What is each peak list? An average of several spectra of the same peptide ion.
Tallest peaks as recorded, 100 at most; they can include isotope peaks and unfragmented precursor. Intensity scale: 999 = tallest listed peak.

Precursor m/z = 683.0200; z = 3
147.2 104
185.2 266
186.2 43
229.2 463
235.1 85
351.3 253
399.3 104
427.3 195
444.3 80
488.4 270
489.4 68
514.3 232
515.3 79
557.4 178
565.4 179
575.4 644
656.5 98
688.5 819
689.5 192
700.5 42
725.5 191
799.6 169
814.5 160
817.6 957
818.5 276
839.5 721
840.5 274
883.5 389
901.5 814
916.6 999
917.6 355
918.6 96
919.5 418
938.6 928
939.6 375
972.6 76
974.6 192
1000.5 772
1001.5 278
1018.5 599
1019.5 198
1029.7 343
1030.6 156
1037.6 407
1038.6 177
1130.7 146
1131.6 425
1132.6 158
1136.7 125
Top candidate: VNHYSSGSSVIVEISNLNK, 0.99
Mods: none
Elemental formula: C88H143N25O31
Explained intensity: 62%
Residues whose order the peaks leave open: N2-H3, S5-S9, N16-N18
Peaks accounted for: 147.2 y1, 351.3 b3, 488.4 y4, 489.4 y4 iso1, 514.3 b4, 557.4 y5-H2O or b11-H2O^2, 575.4 y5, 688.5 y6, 689.5 y6 iso1, 799.6 y7-H2O, 814.5 b8-H2O, 817.6 y7, 818.5 y7 iso1, 901.5 b9-H2O, 916.6 y8, 919.5 b9, 974.6 y18^2, 1000.5 b10-H2O, 1001.5 b10-H2O iso1, 1018.5 b10, 1019.5 b10 iso1, 1029.7 y9, 1030.6 y9 iso1, 1131.6 b11, 1132.6 b11 iso1

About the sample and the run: The sample analysed here came from Zea mays. The peptide ions were fragmented by HCD. Fragment m/z values are accurate only to about 0.5.